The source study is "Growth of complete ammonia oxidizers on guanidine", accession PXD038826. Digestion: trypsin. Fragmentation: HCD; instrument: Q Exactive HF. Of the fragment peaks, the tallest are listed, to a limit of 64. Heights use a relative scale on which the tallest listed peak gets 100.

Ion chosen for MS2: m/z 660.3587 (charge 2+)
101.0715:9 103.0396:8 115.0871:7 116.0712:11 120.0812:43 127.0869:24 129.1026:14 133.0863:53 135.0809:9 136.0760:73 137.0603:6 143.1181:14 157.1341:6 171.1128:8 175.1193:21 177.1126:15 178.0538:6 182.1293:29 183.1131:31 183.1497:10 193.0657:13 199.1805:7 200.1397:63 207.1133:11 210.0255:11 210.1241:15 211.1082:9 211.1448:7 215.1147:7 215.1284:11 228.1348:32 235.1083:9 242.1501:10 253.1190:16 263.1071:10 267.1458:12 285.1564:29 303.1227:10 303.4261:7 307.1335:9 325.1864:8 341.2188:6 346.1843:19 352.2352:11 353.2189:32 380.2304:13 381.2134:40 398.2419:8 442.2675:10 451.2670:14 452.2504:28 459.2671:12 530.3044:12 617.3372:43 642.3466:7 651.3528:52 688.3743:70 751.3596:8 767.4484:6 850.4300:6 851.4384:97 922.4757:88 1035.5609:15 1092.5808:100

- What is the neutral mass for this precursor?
  1318.703 Da = 2 × (m/z − 1.00728).

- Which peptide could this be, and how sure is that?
  QVGLAYASAIGGGR
Certainty: near certain

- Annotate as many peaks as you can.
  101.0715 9 a1
103.0396 8 ?
115.0871 7 ?
116.0712 11 ?
120.0812 43 ?
127.0869 24 ?
129.1026 14 ?
133.0863 53 ?
135.0809 9 ?
136.0760 73 Y immonium
137.0603 6 ?
143.1181 14 int GL-CO
157.1341 6 ?
171.1128 8 int GL
175.1193 21 y1
177.1126 15 ?
178.0538 6 ?
182.1293 29 ?
183.1131 31 ?
183.1497 10 ?
193.0657 13 ?
199.1805 7 ?
200.1397 63 a2
207.1133 11 int AY-CO
210.0255 11 ?
210.1241 15 b2-H2O
211.1082 9 b2-NH3
211.1448 7 ?
215.1147 7 y2-NH3
215.1284 11 ?
228.1348 32 b2
235.1083 9 int AY
242.1501 10 int GLA
253.1190 16 ?
263.1071 10 ?
267.1458 12 b3-H2O
285.1564 29 b3
303.1227 10 ?
303.4261 7 ?
307.1335 9 ?
325.1864 8 ?
341.2188 6 int VGLA
346.1843 19 y4
352.2352 11 ?
353.2189 32 ?
380.2304 13 b4-H2O
381.2134 40 b4-NH3
398.2419 8 b4
442.2675 10 ?
451.2670 14 b5-H2O
452.2504 28 b5-NH3
459.2671 12 y5
530.3044 12 y6
617.3372 43 y7
642.3466 7 ?
651.3528 52 precursor-H2O^2
688.3743 70 y8
751.3596 8 ?
767.4484 6 ?
850.4300 6 ?
851.4384 97 y9
922.4757 88 y10
1035.5609 15 y11
1092.5808 100 y12

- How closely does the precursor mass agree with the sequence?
  Calculation gives m/z 660.3570, hence an error of +2.6 ppm.

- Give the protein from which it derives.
  Ketol-acid reductoisomerase (NADP(+)) (ilvC, A0A0S4KL46), residues 161 to 174.

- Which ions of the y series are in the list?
  y1, y4, y5, y6, y7, y8, y9, y10, y11 and y12.

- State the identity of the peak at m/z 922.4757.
  The ion y10 gives the peak at m/z 922.4757; it corresponds to the last 10 residues (AYASAIGGGR), charge 1+.